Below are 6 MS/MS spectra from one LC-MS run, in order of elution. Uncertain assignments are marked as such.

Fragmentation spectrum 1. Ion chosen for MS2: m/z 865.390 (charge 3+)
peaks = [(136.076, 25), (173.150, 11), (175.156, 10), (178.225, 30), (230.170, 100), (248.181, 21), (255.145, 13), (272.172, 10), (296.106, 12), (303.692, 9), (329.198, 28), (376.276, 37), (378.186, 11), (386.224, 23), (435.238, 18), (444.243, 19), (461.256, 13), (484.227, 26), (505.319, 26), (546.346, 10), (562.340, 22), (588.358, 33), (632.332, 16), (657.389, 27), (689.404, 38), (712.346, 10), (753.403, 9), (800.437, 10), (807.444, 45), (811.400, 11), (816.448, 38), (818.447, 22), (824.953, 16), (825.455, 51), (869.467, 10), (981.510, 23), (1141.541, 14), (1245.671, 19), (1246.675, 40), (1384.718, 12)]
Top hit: [+229.1629]-TTRS[+79.9663]PDTSAYC[+57.0215]YETM[+15.9949]EK[+229.1629]
Confidence in the match: 0.85
Bond coverage: 5 of 16; Observed mass: 2593.148 Da
Peak annotations:
tag ion 230.170
y4-CH4SO+ 689.404
y1+ 376.276
y3-CH4SO+ 588.358
b4-H3PO4++ 329.198
b4-H3PO4+ 657.389
y2+ 505.319
b6++ 484.227
immonium Y 136.076
y6-CH4SO+ 981.510
y5-CH4SO+ 818.447
b6-H3PO4++ 435.238
y7-CH4SO+ 1141.541
b4++ 378.186
b6-H3PO4+ 869.467
y4+ 753.403

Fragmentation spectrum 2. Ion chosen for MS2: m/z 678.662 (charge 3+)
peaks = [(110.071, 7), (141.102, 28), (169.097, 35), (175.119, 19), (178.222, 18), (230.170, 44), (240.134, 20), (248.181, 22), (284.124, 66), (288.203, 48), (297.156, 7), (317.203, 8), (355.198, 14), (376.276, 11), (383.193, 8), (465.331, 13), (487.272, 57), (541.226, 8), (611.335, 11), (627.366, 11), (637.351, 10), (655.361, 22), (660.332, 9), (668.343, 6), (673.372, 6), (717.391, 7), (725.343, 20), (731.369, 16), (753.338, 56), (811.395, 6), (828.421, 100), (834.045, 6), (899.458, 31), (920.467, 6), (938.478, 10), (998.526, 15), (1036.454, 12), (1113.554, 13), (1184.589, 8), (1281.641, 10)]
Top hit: [+229.1629]-STS[+79.9663]PAPADVAPAQEDLR
Confidence in the match: 0.80
Next best: [+229.1629]-ST[+79.9663]SPAPADVAPAQEDLR (prob. 0.15)
Observed mass: 2032.964 Da
Peak annotations (best match):
y7+ 828.421
PAD internal 284.124
b3-H3PO4+ 487.272
b5+ 753.338
y2+ 288.203
tag ion 230.170
PA internal 169.097
y8+ 899.458
PA-CO internal 141.102
b5-H3PO4+ 655.361
APA internal 240.134
a5+ 725.343
y1+ 175.119
y6+ 731.369
y9+ 998.526
y10+ 1113.554
b8+ 1036.454
y12+ 1281.641
b8-H3PO4+ 938.478
y5+ 660.332
PAQED internal 541.226
b1+ 317.203
PADV internal 383.193
y11+ 1184.589
PAQ internal 297.156
y7-NH3+ 811.395

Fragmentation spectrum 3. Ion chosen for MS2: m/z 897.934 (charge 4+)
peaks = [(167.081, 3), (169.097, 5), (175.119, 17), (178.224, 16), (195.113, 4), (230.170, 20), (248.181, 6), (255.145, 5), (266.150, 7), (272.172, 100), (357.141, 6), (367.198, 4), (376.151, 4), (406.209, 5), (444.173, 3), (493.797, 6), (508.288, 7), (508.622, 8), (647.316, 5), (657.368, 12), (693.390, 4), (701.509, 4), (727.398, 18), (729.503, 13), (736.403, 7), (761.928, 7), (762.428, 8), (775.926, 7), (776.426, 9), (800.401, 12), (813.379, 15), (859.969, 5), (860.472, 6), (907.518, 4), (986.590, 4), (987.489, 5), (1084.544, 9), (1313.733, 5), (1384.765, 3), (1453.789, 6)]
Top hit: [+229.1629]-AAK[+229.1629]PC[+57.0215]PTEAS[+79.9663]PPAASPSGDSSPPATAPYDPR
Confidence in the match: 0.90
Bond coverage: 9 of 30; Observed mass: 3587.707 Da
Peak annotations:
y2+ 272.172
tag ion 230.170
b10-H3PO4++ 727.398
y1+ 175.119
b3+ 729.503
b8++ 657.368
y10+ 1084.544
b11-H3PO4++ isotope 776.426
PPA internal 266.150
b11-H3PO4++ 775.926
PSGD internal 357.141
b13-H3PO4++ isotope 860.472
b10-H3PO4+ 1453.789
b5++ 493.797
y9+ 987.489
PA internal 169.097
y5+ 647.316
b13-H3PO4++ 859.969
b8+ 1313.733
y2-NH3+ 255.145
PYD internal 376.151
PPAT internal 367.198
PP internal 195.113
a3+ 701.509
b5+ 986.590
b9+ 1384.765
PSGDS internal 444.173

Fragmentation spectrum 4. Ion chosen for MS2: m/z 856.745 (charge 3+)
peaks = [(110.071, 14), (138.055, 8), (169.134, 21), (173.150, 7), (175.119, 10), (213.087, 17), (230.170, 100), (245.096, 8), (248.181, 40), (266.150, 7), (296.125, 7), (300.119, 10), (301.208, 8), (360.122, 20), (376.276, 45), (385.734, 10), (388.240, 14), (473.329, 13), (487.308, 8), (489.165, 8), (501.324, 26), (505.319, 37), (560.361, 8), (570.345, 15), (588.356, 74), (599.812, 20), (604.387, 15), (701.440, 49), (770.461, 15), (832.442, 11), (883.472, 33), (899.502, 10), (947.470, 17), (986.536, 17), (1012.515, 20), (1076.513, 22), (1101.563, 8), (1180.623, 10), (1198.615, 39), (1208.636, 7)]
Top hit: [+229.1629]-ASLSPM[+15.9949]DEPVPDSES[+79.9663]PVEK[+229.1629]
Confidence in the match: 0.99
Bond coverage: 11 of 18; Observed mass: 2567.213 Da
Peak annotations:
tag ion 230.170
b4+ 588.356
y4+ 701.440
y1+ 376.276
y9-H3PO4+ 1198.615
y2+ 505.319
b7-CH4SO+ 883.472
b3+ 501.324
b8+ 1076.513
PM[+15.9949]D internal 360.122
y9-H3PO4++ 599.812
b8-CH4SO+ 1012.515
y7-H3PO4+ 986.536
PD internal 213.087
b7+ 947.470
y3+ 604.387
y5-H3PO4+ 770.461
b4-H2O+ 570.345
b2+ 388.240
a3+ 473.329
b6+ 832.442
y5-H3PO4++ 385.734
PDS internal 300.119
y6-H3PO4+ 899.502
PM[+15.9949]DE internal 489.165
b1+ 301.208
y2-H2O+ 487.308
a4+ 560.361
PM[+15.9949] internal 245.096
y8-H3PO4+ 1101.563
b10-CH4SO+ 1208.636

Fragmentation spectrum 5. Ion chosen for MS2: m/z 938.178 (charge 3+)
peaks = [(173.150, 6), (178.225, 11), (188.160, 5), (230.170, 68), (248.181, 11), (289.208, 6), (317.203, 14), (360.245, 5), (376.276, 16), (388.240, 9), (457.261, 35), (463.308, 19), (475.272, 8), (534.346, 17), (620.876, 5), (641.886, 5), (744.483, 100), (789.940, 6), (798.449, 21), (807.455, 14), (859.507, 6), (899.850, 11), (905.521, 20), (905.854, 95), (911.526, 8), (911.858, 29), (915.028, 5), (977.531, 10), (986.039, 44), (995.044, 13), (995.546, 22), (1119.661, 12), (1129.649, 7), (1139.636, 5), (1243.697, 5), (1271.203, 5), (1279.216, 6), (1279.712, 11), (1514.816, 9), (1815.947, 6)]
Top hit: [+229.1629]-SAS[+79.9663]PSQK[+229.1629]RPTDFIDPLASK[+229.1629]
Confidence in the match: 0.80
Next best: [+229.1629]-SASPS[+79.9663]QK[+229.1629]RPTDFIDPLASK[+229.1629] (prob. 0.15)
Observed mass: 2811.512 Da
Peak annotations (best match):
y5+ 744.483
tag ion 230.170
b14-H3PO4++ 986.039
b3-H3PO4+ 457.261
b11-H3PO4++ 798.449
prec-H3PO4+++ 905.521
y2+ 463.308
y3+ 534.346
y1+ 376.276
b1+ 317.203
y8+ 1119.661
b2+ 388.240
y16++ 1129.649
a1+ 289.208
y6+ 859.507
a2+ 360.245
b8-H3PO4++ 641.886

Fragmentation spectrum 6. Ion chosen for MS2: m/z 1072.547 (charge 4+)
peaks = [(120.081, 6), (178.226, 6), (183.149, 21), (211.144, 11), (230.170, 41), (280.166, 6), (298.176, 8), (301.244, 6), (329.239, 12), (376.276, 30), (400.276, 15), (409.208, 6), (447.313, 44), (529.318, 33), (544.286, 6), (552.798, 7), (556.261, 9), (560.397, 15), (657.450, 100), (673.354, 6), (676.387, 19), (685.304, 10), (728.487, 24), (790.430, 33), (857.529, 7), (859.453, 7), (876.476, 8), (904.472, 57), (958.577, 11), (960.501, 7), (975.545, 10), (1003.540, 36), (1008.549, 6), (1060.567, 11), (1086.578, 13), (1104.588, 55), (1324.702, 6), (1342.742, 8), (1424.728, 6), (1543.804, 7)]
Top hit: [+229.1629]-VAEFNNVTPLSEEEVTSVK[+229.1629]DMS[+79.9663]PSAETEAPLAK[+229.1629]
Confidence in the match: 0.60
Next best: [+229.1629]-VAEFNNVTPLS[+79.9663]EEEVTSVK[+229.1629]DMSPSAETEAPLAK[+229.1629] (prob. 0.15); [+229.1629]-VAEFNNVTPLSEEEVTS[+79.9663]VK[+229.1629]DMSPSAETEAPLAK[+229.1629] (prob. 0.15); [+229.1629]-VAEFNNVTPLSEEEVT[+79.9663]SVK[+229.1629]DMSPSAETEAPLAK[+229.1629] (prob. 0.05)
Observed mass: 4286.159 Da
Peak annotations (best match):
y4+ 657.450
b6+ 904.472
b8+ 1104.588
y2+ 447.313
tag ion 230.170
b7+ 1003.540
b3+ 529.318
b5+ 790.430
y1+ 376.276
y5+ 728.487
PL-CO internal 183.149
b4+ 676.387
y3+ 560.397
b2+ 400.276
b8-H2O+ 1086.578
b1+ 329.239
y7+ 958.577
PL internal 211.144
a7+ 975.545
PLSEEE internal 685.304
PLSEE internal 556.261
VTP internal 298.176
y11+ 1342.742
a6+ 876.476
y6+ 857.529
a1+ 301.244
VTP-H2O internal 280.166
immonium F 120.081

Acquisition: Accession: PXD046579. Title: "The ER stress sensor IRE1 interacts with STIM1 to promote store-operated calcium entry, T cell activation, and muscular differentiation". Source species: Mus musculus. The sample: strain: mouse embryonic fibroblasts; material: cells; medium: 25 mM glucose medium; extract: Fe-NTA phosphopeptide enrichment; mixed genotypes: IRE1 knockout and IRE1 knockout with IRE1-HA re-expression. Proteolysis was carried out with trypsin. These are HCD spectra acquired on Orbitrap Fusion Lumos.